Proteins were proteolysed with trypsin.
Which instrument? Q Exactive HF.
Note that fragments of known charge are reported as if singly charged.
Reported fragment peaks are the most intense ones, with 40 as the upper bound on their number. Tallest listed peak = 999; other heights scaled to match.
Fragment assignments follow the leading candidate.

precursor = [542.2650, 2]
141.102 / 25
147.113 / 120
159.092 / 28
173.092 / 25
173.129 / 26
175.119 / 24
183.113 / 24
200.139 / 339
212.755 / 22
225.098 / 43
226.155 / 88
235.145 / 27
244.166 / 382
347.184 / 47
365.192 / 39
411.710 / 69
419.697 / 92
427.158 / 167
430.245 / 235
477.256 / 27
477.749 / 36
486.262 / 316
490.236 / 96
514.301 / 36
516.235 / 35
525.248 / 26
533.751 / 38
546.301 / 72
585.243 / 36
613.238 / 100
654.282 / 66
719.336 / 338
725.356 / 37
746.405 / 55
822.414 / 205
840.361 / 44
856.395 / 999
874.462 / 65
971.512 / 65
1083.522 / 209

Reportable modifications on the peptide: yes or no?
No, none.

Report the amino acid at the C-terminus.
Lysine [K].

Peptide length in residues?
It contains 9 residues.

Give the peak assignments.
y1	147.11
y2	244.17
y3	430.25
y6	719.34
y7	856.40
b3	365.19
b6	654.28
b7	840.36
y2-H2O	226.16
y7-H2O^2+	419.70
b3-H2O	347.18
a2	200.14
p-NH3^2+	533.75
p	1083.52
internal HS	225.10
internal HSSD	427.16
imm. W	159.09

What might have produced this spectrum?
  NIHSSDWPK [99%]

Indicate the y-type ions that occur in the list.
y1, y2, y3, y6 and y7.

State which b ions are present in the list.
b3, b6 and b7.

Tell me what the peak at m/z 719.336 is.
The peak at m/z 719.336 belongs to y6, i.e. the last 6 residues (SSDWPK), charge 1+.

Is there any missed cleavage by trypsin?
There are none.